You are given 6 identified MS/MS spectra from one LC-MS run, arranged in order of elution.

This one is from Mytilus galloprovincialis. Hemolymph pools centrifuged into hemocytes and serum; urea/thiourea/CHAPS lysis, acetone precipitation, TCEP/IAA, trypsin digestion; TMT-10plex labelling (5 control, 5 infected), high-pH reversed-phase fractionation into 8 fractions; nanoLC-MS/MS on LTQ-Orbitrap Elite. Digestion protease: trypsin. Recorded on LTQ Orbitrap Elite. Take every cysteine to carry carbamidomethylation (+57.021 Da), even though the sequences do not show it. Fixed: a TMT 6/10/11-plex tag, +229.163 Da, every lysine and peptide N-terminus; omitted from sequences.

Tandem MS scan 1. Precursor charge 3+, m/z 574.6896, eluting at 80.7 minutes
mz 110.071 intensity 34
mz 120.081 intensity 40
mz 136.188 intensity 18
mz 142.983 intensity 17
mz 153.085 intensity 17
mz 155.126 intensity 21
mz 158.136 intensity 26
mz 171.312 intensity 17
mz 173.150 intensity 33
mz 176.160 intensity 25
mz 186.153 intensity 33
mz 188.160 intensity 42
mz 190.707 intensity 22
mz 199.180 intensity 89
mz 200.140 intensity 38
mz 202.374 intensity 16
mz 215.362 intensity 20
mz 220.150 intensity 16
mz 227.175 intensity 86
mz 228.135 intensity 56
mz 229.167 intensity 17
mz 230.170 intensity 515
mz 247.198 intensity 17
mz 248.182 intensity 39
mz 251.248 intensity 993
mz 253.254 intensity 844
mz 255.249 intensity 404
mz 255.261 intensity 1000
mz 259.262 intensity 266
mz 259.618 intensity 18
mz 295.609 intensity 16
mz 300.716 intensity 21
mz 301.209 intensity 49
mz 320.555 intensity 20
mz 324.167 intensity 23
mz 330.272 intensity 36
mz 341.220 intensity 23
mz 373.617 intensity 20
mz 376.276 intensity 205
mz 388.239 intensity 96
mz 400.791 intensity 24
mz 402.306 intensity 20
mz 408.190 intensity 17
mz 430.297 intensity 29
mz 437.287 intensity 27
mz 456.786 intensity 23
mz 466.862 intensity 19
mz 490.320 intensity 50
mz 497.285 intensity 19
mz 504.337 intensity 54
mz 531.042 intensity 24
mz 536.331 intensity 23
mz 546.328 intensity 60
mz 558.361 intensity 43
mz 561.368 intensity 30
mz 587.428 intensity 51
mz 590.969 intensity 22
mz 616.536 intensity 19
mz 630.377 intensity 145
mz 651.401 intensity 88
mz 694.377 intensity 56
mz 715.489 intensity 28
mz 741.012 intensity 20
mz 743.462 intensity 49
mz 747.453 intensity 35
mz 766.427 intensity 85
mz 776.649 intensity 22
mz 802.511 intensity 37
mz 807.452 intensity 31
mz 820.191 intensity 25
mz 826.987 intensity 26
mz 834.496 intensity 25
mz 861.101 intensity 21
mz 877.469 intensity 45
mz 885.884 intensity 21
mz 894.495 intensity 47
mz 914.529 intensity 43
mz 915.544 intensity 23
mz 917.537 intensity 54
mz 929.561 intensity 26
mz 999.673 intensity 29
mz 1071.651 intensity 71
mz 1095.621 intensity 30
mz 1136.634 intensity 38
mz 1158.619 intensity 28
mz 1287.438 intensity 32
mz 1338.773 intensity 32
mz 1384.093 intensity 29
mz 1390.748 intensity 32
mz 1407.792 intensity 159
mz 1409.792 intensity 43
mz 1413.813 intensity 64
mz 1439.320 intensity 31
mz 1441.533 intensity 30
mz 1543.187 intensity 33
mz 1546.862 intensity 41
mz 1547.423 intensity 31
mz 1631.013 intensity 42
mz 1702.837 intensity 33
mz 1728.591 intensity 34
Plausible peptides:
1. KQIQDFQK - 90%
Monoisotopic mass: 1721.0444 Da
Precursor mass error: +1.5 ppm
Order taken from the database: none
Ion assignments: 120.081 imm. F, 230.170 tag ion, 376.276 y1, 504.337 y2, 536.331 b5^2+, 587.428 b1, 651.401 y3, 715.489 b2, 766.427 y4, 877.469 y5-NH3, 894.495 y5, 1071.651 b5

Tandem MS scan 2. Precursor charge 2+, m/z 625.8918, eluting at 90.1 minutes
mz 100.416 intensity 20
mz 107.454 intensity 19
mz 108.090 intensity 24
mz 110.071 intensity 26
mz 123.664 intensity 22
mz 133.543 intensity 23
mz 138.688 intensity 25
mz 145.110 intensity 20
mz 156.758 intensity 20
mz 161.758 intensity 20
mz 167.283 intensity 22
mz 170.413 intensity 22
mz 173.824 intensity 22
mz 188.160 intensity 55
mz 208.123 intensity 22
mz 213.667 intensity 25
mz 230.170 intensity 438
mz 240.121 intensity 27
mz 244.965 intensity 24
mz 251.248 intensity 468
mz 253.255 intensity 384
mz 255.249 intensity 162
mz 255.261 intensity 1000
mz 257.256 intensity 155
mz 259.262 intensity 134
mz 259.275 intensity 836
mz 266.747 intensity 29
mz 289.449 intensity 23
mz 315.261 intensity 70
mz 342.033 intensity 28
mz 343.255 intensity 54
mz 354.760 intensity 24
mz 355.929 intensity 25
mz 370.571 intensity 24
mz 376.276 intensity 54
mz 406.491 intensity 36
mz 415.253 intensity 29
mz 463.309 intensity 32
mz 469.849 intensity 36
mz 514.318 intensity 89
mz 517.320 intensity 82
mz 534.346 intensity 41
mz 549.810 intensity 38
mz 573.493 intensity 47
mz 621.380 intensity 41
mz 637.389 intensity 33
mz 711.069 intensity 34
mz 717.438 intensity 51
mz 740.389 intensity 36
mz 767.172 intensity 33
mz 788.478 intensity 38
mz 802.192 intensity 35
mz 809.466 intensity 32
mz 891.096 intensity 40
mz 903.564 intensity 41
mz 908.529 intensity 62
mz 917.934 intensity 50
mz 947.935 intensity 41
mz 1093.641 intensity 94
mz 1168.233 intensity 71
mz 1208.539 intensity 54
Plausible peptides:
1. LSSLSASK - 90%
Monoisotopic mass: 1249.7647 Da
Precursor mass error: +3.4 ppm
Order taken from the database: none
Ion assignments: 230.170 tag ion, 315.261 a1, 343.255 b1, 376.276 y1, 463.309 y2, 517.320 b3, 534.346 y3, 621.380 y4, 717.438 b5, 788.478 b6, 908.529 y7

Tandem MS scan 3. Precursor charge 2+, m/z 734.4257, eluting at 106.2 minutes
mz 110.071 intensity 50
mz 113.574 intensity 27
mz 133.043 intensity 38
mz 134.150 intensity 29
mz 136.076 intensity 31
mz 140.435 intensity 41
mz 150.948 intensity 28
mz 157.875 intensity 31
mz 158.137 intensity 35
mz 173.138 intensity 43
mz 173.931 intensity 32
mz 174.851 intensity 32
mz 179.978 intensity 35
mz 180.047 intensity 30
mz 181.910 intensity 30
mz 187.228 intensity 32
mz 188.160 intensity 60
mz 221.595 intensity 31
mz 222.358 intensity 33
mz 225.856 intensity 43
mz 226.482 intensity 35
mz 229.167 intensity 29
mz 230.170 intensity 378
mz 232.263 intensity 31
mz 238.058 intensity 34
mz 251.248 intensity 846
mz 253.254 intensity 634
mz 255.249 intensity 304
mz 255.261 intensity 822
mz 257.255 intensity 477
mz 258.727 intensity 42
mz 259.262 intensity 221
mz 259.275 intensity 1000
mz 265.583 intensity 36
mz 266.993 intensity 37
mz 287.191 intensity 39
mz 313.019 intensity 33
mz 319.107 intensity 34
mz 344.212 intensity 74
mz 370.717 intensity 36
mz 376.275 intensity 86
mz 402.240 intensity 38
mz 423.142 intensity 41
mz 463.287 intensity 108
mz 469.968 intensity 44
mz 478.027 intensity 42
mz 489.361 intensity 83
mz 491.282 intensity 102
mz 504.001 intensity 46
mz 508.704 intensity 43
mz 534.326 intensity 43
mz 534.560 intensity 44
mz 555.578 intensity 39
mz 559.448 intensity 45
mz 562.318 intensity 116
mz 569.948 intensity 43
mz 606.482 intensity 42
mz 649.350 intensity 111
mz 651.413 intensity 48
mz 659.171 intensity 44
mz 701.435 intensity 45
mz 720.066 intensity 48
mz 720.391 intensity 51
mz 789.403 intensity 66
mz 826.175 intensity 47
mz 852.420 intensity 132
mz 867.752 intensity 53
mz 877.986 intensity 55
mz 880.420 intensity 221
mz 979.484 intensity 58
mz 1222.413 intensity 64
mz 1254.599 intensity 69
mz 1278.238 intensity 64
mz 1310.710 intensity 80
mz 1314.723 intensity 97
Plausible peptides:
1. GGFASACVLK - 90%
Monoisotopic mass: 1466.8321 Da
Precursor mass error: +3.2 ppm
Order taken from the database: none
Ion assignments: 133.043 imm. C(cam), 230.170 tag ion, 287.191 b1, 344.212 b2, 376.275 y1, 463.287 a3, 489.361 y2, 491.282 b3, 534.326 a4, 562.318 b4, 649.350 b5, 720.391 b6, 852.420 a7, 880.420 b7, 979.484 b8

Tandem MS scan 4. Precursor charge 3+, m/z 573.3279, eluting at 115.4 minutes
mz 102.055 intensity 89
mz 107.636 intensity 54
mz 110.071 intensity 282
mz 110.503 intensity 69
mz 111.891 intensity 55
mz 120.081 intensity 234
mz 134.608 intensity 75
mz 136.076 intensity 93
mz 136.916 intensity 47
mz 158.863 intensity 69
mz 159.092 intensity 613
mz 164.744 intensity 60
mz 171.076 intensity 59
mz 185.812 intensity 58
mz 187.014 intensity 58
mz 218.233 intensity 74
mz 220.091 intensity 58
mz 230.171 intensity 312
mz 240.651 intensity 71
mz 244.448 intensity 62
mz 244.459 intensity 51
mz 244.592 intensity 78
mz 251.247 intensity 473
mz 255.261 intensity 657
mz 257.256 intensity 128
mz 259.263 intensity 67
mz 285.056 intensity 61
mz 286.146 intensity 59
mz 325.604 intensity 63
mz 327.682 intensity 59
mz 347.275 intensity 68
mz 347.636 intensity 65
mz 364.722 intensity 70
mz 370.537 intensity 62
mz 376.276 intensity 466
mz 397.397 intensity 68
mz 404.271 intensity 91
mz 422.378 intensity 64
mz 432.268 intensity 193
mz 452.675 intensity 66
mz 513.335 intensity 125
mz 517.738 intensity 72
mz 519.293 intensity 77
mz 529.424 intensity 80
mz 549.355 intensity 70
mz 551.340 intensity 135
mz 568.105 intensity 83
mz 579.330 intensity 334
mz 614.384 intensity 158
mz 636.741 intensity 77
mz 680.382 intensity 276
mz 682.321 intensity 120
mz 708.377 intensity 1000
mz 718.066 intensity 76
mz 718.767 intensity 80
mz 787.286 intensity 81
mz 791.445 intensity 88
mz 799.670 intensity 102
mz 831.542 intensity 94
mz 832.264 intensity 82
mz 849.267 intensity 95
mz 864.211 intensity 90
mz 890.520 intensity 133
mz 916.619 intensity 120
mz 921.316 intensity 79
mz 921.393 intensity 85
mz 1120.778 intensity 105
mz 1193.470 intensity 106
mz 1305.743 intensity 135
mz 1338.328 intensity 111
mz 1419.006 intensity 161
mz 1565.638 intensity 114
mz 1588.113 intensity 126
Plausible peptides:
1. TTFEPLWTHK - 98%
Monoisotopic mass: 1716.9605 Da
Precursor mass error: +0.8 ppm
Order taken from the database: T1-T2, P5-W7
Ion assignments: 102.055 imm. E, 110.071 imm. H, 120.081 imm. F, 159.092 imm. W, 230.171 tag ion, 376.276 y1, 404.271 a2, 432.268 b2, 513.335 y2, 551.340 a3, 579.330 b3, 614.384 y3, 680.382 a4, 708.377 b4

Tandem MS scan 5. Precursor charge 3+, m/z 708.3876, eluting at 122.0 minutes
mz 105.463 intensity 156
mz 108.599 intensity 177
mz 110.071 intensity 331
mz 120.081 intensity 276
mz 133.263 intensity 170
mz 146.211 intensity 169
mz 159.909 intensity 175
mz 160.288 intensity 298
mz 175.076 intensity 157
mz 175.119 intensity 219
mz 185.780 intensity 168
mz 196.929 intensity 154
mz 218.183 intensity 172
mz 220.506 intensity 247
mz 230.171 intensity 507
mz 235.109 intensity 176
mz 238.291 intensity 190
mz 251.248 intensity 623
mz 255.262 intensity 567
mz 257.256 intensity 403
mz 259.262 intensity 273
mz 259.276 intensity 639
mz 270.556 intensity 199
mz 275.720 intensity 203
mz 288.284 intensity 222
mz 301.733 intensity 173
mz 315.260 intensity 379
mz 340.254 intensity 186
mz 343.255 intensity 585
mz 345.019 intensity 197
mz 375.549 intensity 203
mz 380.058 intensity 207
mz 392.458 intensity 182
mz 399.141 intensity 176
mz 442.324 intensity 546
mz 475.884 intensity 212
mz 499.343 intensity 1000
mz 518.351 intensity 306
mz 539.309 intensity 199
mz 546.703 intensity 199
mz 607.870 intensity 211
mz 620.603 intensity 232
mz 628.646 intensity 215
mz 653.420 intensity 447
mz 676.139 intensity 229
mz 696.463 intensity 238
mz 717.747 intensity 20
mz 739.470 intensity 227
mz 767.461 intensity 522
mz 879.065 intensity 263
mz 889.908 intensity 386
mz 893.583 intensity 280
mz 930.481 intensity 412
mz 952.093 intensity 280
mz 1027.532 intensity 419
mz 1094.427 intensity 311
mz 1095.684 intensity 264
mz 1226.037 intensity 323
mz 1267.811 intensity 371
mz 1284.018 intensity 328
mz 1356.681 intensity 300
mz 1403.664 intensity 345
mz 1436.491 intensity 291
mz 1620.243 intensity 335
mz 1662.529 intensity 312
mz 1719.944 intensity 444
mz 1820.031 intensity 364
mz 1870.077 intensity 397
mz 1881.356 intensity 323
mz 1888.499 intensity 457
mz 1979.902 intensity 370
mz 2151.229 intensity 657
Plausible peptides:
1. IVGPGNLDTPASFHAELR - 90%
Monoisotopic mass: 2122.1374 Da
Precursor mass error: +1.7 ppm
Order taken from the database: P4-G5, L7-T9, A11-L17
Ion assignments: 110.071 imm. H, 120.081 imm. F, 175.119 y1, 230.171 tag ion, 315.260 a1, 343.255 b1, 442.324 b2, 499.343 b3, 653.420 b5, 739.470 a6, 767.461 b6, 930.481 y8, 1027.532 y9, 1356.681 y12

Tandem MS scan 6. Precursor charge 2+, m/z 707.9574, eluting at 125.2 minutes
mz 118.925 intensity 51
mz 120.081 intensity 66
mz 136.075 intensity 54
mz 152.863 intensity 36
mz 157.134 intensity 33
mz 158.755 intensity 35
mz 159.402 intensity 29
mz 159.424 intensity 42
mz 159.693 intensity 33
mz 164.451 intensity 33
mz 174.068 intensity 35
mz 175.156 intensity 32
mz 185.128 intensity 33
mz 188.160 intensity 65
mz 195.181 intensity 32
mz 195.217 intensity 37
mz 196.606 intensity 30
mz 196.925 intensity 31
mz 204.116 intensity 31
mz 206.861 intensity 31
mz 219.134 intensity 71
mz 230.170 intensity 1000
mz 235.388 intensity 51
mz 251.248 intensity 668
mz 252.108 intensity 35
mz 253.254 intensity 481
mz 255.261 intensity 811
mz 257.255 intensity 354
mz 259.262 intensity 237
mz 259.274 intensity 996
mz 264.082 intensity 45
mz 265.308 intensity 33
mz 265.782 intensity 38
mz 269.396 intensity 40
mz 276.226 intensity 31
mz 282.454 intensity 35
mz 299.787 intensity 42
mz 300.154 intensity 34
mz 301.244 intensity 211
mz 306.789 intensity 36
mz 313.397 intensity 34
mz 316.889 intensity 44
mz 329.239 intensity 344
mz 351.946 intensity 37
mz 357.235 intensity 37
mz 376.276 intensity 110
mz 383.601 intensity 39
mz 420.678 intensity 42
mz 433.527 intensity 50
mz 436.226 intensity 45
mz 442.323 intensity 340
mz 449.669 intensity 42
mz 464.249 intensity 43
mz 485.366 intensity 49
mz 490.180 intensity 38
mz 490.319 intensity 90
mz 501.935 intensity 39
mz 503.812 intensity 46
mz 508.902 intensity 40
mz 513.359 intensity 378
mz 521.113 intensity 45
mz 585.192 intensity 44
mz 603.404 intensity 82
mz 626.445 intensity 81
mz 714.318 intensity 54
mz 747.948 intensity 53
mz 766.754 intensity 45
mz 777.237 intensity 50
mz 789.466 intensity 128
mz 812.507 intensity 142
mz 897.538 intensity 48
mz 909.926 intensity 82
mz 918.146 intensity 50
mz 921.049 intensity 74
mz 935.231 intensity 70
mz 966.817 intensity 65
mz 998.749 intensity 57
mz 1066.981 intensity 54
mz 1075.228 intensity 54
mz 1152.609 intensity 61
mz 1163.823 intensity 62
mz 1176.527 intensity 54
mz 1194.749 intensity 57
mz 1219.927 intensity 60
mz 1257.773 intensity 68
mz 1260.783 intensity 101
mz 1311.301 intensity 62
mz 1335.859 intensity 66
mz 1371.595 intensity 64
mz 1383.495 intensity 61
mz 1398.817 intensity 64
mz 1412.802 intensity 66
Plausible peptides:
1. VLAIGEINK - 99%
Monoisotopic mass: 1413.8961 Da
Precursor mass error: +2.9 ppm
Order taken from the database: G5-E6
Ion assignments: 230.170 tag ion, 301.244 a1, 329.239 b1, 376.276 y1, 442.323 b2, 485.366 a3, 490.319 y2, 513.359 b3, 603.404 y3, 626.445 b4, 789.466 y5, 812.507 b6